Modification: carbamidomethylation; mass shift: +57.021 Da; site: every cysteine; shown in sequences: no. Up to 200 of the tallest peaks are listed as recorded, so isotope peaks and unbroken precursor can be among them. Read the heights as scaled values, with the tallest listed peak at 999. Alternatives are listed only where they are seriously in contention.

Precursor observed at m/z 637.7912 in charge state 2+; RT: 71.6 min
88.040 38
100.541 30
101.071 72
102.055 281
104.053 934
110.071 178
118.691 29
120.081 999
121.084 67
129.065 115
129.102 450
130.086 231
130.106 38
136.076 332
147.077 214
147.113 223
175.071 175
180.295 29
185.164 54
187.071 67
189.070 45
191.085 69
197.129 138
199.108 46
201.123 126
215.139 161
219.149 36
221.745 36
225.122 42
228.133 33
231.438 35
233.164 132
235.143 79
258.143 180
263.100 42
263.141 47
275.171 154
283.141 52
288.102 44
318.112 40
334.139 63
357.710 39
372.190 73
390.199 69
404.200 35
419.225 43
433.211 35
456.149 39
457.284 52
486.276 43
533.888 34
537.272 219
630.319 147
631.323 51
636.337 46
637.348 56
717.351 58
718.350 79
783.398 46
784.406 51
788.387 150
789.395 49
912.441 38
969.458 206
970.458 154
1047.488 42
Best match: SSMGEFVFDQK, probability 0.99
Elemental formula: C56H83N13O19S | Bond coverage: 8 of 10 | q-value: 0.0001 | Measured neutral mass: 1273.568 Da | Stretches of unproven order: F6-V7
Interpreted peaks: 147.11 y1, 275.17 y2, 390.20 y3, 537.27 y4, 783.40 y6, 912.44 y7, 969.46 y8, 175.07 b2, 129.10 y1-H2O, 130.09 y1-NH3, 258.14 y2-NH3, 372.19 y3-H2O, 288.10 b3-H2O, 147.08 a2, 187.07 internal-GE, 189.07 internal-MG, 263.10 internal-FD, 318.11 internal-MGE, 334.14 internal-GEF, 433.21 internal-GEFV, 88.04 immonium D, 101.07 immonium Q, 102.06 immonium E, 104.05 immonium M, 120.08 immonium F, 121.08 immonium F iso1, 130.11 y1-H2O iso1, 970.46 y8 iso1

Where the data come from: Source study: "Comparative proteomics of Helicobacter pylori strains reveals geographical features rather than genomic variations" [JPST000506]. The digesting enzyme was trypsin.